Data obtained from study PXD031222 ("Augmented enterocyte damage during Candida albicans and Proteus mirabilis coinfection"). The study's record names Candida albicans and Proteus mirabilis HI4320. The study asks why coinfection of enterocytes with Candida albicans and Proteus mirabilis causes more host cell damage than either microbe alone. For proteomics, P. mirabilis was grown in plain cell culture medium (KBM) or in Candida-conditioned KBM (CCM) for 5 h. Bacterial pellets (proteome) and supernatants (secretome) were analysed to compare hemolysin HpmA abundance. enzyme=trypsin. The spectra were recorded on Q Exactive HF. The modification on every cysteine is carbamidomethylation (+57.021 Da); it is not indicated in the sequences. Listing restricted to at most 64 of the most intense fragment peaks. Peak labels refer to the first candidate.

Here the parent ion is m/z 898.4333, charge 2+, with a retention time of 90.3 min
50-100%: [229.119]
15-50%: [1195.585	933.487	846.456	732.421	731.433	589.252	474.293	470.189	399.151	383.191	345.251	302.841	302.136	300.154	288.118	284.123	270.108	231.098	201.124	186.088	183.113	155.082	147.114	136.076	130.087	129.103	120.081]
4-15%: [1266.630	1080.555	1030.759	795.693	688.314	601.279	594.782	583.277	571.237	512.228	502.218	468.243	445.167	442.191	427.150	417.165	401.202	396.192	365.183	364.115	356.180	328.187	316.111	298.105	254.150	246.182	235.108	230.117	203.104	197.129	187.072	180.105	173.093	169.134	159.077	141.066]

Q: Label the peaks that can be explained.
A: b2+ = 229.12, a2+ = 201.12, internal DAT-H2O = 270.11, y7+ = 731.43, y4+ = 474.29, b3+ = 300.15, y8+ = 846.46, y1+ = 147.11, y9+ = 933.49, b4-H2O+ = 383.19, internal AT-H2O = 155.08, immonium F = 120.08, y1-NH3+ = 130.09, internal ATE = 302.14, y3+ = 345.25, internal TE = 231.10, y1-H2O+ = 129.10, internal DAT = 288.12, internal ATE-H2O = 284.12, y11+ = 1195.59, y12+ = 1266.63, internal AT = 173.09, internal EAD-H2O = 298.11, y2+ = 246.18, internal DATE = 417.17, b6+ = 601.28, y10+ = 1080.56, b6-H2O+ = 583.28, internal DA = 187.07, internal TE-CO = 203.10, b5-H2O+ = 512.23, internal EAD = 316.11, internal VEV = 328.19, b4+ = 401.20, internal FS = 235.11, internal GT-H2O = 141.07, internal GT = 159.08

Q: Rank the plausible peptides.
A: LDATEADFSN[Deamidated]GTVEVVK - almost certain, 98%

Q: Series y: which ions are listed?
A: y1, y2, y3, y4, y7, y8, y9, y10, y11 and y12.

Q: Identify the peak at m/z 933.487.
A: Ion y9+ is the peak at m/z 933.487: the last 9 residues (SNGTVEVVK), charge 1+.